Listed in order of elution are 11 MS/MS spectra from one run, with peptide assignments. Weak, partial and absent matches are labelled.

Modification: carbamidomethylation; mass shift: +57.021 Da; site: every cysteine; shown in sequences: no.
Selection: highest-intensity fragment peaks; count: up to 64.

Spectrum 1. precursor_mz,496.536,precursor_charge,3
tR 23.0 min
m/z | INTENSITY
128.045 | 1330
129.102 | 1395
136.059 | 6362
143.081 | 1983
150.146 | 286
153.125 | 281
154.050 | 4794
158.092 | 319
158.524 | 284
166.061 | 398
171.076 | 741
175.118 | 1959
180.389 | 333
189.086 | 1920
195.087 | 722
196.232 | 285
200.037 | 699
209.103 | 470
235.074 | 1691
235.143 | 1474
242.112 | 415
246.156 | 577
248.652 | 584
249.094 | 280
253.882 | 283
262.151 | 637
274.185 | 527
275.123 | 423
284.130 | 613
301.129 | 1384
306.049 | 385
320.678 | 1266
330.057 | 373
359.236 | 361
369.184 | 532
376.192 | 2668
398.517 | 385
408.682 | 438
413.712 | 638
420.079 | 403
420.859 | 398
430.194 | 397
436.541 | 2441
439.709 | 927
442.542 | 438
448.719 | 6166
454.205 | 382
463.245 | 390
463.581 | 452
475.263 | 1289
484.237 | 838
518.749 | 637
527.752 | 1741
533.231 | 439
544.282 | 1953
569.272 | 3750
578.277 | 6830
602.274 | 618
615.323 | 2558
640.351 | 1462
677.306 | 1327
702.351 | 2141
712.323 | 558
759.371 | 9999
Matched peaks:
- 175.118: y1
- 262.151: y2
- 376.192: y3
- 475.263: y4
- 533.231: y10^2+
- 235.074: b2
- 158.092: y1-NH3
- 544.282: y5-H3PO4
- 615.323: y6-H3PO4
- 702.351: y7-H3PO4
- 759.371: y8-H3PO4
- 448.719: y9-H3PO4^2+
- 484.237: y10-H3PO4^2+
- 527.752: y11-H3PO4^2+
- 578.277: y12-H3PO4^2+
- 171.076: b2-CH4SO
- 430.194: b5-CH4SO
- 189.086: internal TS
- 195.087: internal HG
- 209.103: internal AH
Interpretation: SM[Oxidation]TSAHGSAS[Phospho]VNSR
Conf.: 0.98
Mods: oxidation on M2 and phosphorylation on S10 | Elemental formula: C53H91N20O26PS | Calculated mass: 1486.5872 Da | Protein: Centrosomal protein of 170 kDa (CEP170, Q5SW79) | Taxon: Homo sapiens

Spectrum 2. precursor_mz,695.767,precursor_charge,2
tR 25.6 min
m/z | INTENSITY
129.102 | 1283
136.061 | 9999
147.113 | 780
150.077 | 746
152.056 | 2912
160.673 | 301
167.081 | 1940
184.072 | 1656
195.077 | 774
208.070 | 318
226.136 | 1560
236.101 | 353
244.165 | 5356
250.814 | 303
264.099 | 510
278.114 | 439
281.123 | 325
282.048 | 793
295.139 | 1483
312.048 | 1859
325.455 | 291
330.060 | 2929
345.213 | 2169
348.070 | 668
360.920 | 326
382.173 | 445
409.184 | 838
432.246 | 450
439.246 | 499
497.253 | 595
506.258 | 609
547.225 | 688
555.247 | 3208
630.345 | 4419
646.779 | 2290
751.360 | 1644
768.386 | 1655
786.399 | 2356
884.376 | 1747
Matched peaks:
- 147.113: y1
- 244.165: y2
- 345.213: y3
- 432.246: y4
- 630.345: y6
- 884.376: y8
- 555.247: y10^2+
- 282.048: b2
- 129.102: y1-H2O
- 786.399: y8-H3PO4
- 506.258: y10-H3PO4^2+
- 184.072: b2-H3PO4
- 281.123: b3-H3PO4
- 409.184: b4-H3PO4
- 646.779: p-H3PO4^2+
Interpretation: NS[Phospho]PQSS[Phospho]PTSTPK
Conf.: 0.75
Runners-up: NS[Phospho]PQS[Phospho]SPTSTPK (0.20)
Protein: Influenza virus NS1A-binding protein (IVNS1ABP, Q9Y6Y0) | Taxon: Homo sapiens

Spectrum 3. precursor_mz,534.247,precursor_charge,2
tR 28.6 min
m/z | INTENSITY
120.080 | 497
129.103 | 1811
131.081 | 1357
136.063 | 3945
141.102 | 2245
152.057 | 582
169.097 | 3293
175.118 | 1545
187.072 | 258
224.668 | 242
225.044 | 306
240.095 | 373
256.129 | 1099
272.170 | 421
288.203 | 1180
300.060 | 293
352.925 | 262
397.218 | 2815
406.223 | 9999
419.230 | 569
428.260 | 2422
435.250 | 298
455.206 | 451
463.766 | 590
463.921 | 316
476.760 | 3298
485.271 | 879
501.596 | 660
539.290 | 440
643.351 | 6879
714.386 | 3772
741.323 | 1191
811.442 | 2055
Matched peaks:
- 175.118: y1
- 288.203: y2
- 741.323: y6
- 256.129: b3
- 428.260: y4-H3PO4
- 643.351: y6-H3PO4
- 714.386: y7-H3PO4
- 811.442: y8-H3PO4
- 406.223: y8-H3PO4^2+
- 131.081: a2
- 141.102: internal AP-CO
- 169.097: internal AP
Interpretation: SAPASQAS[Phospho]LR
Conf.: 0.85
Runners-up: SAPAS[Phospho]QASLR (0.10)
Mods: phosphorylation on S8 | Elemental formula: C40H71N14O18P | Calculated mass: 1066.4808 Da | Protein: Nuclear mitotic apparatus protein 1 (NUMA1, Q14980) | Taxon: Homo sapiens

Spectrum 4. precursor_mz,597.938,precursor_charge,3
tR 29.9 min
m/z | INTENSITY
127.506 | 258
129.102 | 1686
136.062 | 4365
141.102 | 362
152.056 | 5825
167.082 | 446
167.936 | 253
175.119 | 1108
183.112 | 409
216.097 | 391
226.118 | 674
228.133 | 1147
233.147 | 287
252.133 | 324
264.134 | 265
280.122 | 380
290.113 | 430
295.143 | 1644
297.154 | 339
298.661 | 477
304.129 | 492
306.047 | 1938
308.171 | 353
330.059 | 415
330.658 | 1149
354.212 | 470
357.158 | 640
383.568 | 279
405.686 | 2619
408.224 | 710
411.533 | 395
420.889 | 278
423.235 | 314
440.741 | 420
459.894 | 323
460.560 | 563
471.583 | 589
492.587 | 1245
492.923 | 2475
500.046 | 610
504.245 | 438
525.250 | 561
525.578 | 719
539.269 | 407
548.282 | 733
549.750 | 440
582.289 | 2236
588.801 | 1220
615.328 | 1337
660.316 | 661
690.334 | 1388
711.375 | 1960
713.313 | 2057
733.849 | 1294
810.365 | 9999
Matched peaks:
- 175.119: y1
- 280.122: y4^2+
- 713.313: y6
- 357.158: y6^2+
- 810.365: y7
- 405.686: y7^2+
- 582.289: y10^2+
- 228.133: b2
- 525.250: y9-NH3^2+
- 690.334: y12-H3PO4^2+
- 733.849: y13-H3PO4^2+
- 297.154: b3-H2O
- 252.133: internal PPG
- 354.212: internal PQK
Interpretation: INSFS[Phospho]PQKPPGHCSR
Conf.: 0.95
Mods: phosphorylation on S5 | Elemental formula: C73H115N24O25PS | Calculated mass: 1790.7924 Da | Protein: Fanconi anemia group J protein (BRIP1, Q9BX63) | Taxon: Homo sapiens

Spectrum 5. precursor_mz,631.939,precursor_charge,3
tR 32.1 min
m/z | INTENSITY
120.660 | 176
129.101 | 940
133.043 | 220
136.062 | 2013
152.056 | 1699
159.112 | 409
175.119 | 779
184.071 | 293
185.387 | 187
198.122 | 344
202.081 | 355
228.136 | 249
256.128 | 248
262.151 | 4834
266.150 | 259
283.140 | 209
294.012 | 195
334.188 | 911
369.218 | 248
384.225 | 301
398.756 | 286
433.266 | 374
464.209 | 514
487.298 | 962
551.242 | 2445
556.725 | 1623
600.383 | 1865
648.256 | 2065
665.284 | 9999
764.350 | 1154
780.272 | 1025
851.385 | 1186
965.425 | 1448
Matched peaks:
- 175.119: y1
- 262.151: y2
- 464.209: y4
- 551.242: y5
- 665.284: y6
- 764.350: y7
- 851.385: y8
- 965.425: y9
- 648.256: y6-NH3
- 198.122: b2-H3PO4
- 384.225: b4-H3PO4
- 556.725: b10-H2O^2+
- 184.071: internal NS-H2O
- 202.081: internal NS
- 228.136: internal LN
- 133.043: imm. C(cam)
Interpretation: KS[Phospho]SVCSSLNSVNSSDSR
Conf.: 0.40
Runners-up: KSS[Phospho]VCSSLNSVNSSDSR (0.25); KSSVCS[Phospho]SLNSVNSSDSR (0.20); KSSVCSS[Phospho]LNSVNSSDSR (0.15)
Protein: Protein MTSS 1 (MTSS1, O43312) | Taxon: Homo sapiens

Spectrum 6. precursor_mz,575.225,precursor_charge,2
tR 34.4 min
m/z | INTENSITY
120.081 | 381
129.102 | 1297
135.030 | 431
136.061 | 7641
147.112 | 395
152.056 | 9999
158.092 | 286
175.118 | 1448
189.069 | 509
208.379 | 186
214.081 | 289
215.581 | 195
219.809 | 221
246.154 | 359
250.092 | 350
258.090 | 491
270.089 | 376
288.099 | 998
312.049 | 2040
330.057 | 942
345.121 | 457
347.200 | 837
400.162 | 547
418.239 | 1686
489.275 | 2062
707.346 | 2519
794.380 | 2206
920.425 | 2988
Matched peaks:
- 175.118: y1
- 246.154: y2
- 347.200: y3
- 418.239: y4
- 489.275: y5
- 707.346: y7
- 794.380: y8
- 189.069: b2
- 158.092: y1-NH3
- 920.425: y10-H3PO4
- 258.090: b3-H3PO4
- 345.121: b4-H3PO4
Interpretation: MGS[Phospho]SMSAATAR
Conf.: 0.95
Mods: phosphorylation on S3 | Elemental formula: C40H73N14O19PS2 | Calculated mass: 1148.4355 Da | Protein: Serine/threonine-protein kinase 32C (STK32C, Q86UX6) | Taxon: Homo sapiens

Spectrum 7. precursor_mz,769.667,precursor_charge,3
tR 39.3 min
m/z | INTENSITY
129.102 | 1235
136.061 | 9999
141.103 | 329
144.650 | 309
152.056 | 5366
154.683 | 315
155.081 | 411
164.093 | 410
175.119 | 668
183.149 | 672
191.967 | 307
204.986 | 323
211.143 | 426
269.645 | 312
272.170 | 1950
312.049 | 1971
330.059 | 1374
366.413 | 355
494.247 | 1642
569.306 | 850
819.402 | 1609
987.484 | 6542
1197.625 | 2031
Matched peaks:
- 175.119: y1
- 272.170: y2
- 569.306: y5
- 819.402: y7
- 987.484: y9
- 494.247: y9^2+
- 1197.625: y11
Interpretation: MS[Phospho]SRSS[Phospho]DAKPLPASYPAEPR
Conf.: 0.15
Runners-up: MSSRS[Phospho]S[Phospho]DAKPLPASYPAEPR (0.15); MSS[Phospho]RSS[Phospho]DAKPLPASYPAEPR (0.15); MS[Phospho]SRS[Phospho]SDAKPLPASYPAEPR (0.15); something else (0.40)

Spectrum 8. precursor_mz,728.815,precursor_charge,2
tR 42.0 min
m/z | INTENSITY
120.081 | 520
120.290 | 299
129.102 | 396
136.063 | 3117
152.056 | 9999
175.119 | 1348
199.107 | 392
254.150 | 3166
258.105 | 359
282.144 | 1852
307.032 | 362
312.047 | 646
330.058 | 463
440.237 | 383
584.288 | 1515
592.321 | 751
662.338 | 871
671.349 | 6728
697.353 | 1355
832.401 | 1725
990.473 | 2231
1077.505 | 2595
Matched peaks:
- 175.119: y1
- 440.237: y4
- 584.288: y6
- 832.401: y8
- 990.473: y10
- 1077.505: y11
- 282.144: b3-H3PO4
- 120.081: imm. F
Interpretation: [Acetyl]-AS[Phospho]VSSATFSGHGAR
Conf.: 0.90
Mods: acetylation on the N-terminus and phosphorylation on S2 | Elemental formula: C57H90N19O24P | Calculated mass: 1455.6144 Da | Protein: 5'-deoxynucleotidase HDDC2 (HDDC2, Q7Z4H3) | Taxon: Homo sapiens

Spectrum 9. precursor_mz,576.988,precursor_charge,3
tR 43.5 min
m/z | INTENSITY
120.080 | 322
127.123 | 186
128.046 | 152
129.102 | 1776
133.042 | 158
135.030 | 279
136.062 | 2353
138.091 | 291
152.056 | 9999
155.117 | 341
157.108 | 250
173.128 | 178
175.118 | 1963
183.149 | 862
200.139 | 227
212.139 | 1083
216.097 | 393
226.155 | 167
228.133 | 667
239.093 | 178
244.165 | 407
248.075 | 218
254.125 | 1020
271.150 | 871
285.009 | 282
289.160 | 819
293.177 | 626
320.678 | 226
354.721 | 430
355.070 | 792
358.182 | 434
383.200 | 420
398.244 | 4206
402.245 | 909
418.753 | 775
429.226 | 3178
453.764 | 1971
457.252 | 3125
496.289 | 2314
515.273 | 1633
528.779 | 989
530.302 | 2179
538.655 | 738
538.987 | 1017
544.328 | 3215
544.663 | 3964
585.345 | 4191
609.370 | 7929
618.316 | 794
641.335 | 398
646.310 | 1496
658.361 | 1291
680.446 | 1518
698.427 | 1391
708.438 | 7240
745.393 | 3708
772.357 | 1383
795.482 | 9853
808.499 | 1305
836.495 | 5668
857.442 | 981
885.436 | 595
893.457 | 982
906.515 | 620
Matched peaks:
- 175.118: y1
- 289.160: y2
- 893.457: y7
- 383.200: b3
- 496.289: b4
- 609.370: b5
- 708.438: b6
- 354.721: b6^2+
- 836.495: b7
- 418.753: b7^2+
- 157.108: y1-H2O
- 271.150: y2-H2O
- 358.182: y3-H3PO4
- 457.252: y4-H3PO4
- 585.345: y5-H3PO4
- 293.177: y5-H3PO4^2+
- 698.427: y6-H3PO4
- 795.482: y7-H3PO4
- 398.244: y7-H3PO4^2+
- 680.446: a6
- 808.499: a7
- 544.328: p-H3PO4^3+
- 200.139: internal VQ-CO
- 228.133: internal VQ
- 544.663: p-H3PO4^3+ isotope
Interpretation: RPEILVQPLKVS[Phospho]NR
Conf.: 0.99
Mods: phosphorylation on S12 | Elemental formula: C73H130N23O23P | Calculated mass: 1727.9448 Da | Protein: MAGUK p55 subfamily member 7 (MPP7, Q5T2T1) | Taxon: Homo sapiens

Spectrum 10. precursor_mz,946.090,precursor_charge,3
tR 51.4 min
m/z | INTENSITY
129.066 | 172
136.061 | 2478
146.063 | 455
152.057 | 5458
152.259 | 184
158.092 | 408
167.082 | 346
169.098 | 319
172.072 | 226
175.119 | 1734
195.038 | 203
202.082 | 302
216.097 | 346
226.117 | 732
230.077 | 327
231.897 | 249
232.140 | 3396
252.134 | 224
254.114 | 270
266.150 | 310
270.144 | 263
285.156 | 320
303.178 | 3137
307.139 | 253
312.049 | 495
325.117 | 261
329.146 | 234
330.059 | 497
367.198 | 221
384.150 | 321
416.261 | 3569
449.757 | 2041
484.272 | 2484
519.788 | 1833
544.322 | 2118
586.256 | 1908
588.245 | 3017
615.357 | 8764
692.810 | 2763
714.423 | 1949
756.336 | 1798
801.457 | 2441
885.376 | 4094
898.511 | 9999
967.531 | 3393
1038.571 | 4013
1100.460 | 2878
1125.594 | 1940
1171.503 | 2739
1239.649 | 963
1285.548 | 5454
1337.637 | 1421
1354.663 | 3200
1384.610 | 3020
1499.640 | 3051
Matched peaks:
- 175.119: y1
- 232.140: y2
- 303.178: y3
- 416.261: y4
- 544.322: y5
- 615.357: y6
- 714.423: y7
- 801.457: y8
- 898.511: y9
- 449.757: y9^2+
- 588.245: b4
- 756.336: b6
- 885.376: b7
- 1100.460: b9
- 1171.503: b10
- 586.256: b10^2+
- 1285.548: b11
- 1384.610: b12
- 692.810: b12^2+
- 1499.640: b13
- 158.092: y1-NH3
- 967.531: y10-H3PO4
- 484.272: y10-H3PO4^2+
- 1038.571: y11-H3PO4
- 519.788: y11-H3PO4^2+
- 1125.594: y12-H3PO4
- 1239.649: y13-H3PO4
- 1354.663: y14-H3PO4
- 146.063: a1
- 129.066: internal AG
- 169.098: internal PA
- 202.082: internal NS
- 216.097: internal TN
- 230.077: internal DN
- 285.156: internal ANV
- 329.146: internal NVD
Interpretation: [Acetyl]-MEERPAETNANVDNSAS[Phospho]PSVAQLAGR
Conf.: 0.99
Mods: acetylation on the N-terminus and phosphorylation on S17 | Elemental formula: C111H183N36O47PS | Calculated mass: 2835.2495 Da | Protein: CapZ-interacting protein (RCSD1, Q6JBY9) | Taxon: Homo sapiens

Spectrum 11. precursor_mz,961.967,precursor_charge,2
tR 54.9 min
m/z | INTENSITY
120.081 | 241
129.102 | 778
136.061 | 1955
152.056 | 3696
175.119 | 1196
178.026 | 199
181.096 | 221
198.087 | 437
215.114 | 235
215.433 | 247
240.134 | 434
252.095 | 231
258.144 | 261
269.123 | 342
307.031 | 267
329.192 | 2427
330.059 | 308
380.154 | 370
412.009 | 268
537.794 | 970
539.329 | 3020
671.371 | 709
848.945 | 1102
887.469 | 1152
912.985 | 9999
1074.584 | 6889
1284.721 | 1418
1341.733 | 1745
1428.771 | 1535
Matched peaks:
- 175.119: y1
- 329.192: y3
- 539.329: y5
- 1074.584: y10
- 537.794: y10^2+
- 1284.721: y12
- 1341.733: y13
- 671.371: y13^2+
- 1428.771: y14
- 215.114: y2-NH3
- 848.945: y17-H3PO4^2+
- 198.087: b3-H3PO4
- 912.985: p-H3PO4^2+
- 120.081: imm. F
Interpretation: GAS[Phospho]QASGPLPGPHFPLPGR
Conf.: 0.98
Mods: phosphorylation on S3 | Elemental formula: C83H128N25O26P | Calculated mass: 1921.9200 Da | Protein: Thyroid receptor-interacting protein 6 (TRIP6, Q15654) | Taxon: Homo sapiens

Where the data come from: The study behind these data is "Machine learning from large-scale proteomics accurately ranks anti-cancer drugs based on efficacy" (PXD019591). Organism of origin: Homo sapiens. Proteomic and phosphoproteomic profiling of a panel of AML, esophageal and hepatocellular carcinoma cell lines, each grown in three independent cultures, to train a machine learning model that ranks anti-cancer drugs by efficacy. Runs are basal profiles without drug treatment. Sample conditions: material: cancer cell line. Protease for the digest: trypsin. Instrument: Q Exactive Plus.